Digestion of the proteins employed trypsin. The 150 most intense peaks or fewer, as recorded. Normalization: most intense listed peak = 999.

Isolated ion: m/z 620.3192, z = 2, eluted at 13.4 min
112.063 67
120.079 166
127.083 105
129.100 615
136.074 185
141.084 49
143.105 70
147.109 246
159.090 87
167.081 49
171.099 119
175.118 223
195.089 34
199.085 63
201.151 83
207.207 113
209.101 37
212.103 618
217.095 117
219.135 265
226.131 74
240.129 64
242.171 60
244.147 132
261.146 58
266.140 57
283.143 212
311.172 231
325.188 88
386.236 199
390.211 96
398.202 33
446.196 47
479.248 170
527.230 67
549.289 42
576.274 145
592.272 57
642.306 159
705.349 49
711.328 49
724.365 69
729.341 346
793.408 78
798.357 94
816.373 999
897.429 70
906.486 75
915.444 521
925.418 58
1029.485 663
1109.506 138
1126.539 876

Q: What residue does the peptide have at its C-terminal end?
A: Lysine, i.e. K.

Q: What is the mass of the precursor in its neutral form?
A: The m/z less the proton mass (1.00728), all multiplied by 2, is 1238.624 Da.

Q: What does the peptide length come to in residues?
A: It has 12 residues.

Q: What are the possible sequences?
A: IPNVSSYTGSSK 0.90

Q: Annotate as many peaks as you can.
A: 816.373 [y8] | 1126.539 [y11] | 1029.485 [y10] | 212.103 [int PN] | 915.444 [y9] | 729.341 [y7] | 311.172 [int PNV] | 136.074 [Y immonium] | 479.248 [y5] | 642.306 [y6] | 1109.506 [y11-NH3] | 798.357 [y8-H2O] | 325.188 [b3] | 897.429 [y9-H2O] | 711.328 [y7-H2O] | 398.202 [int PNVS]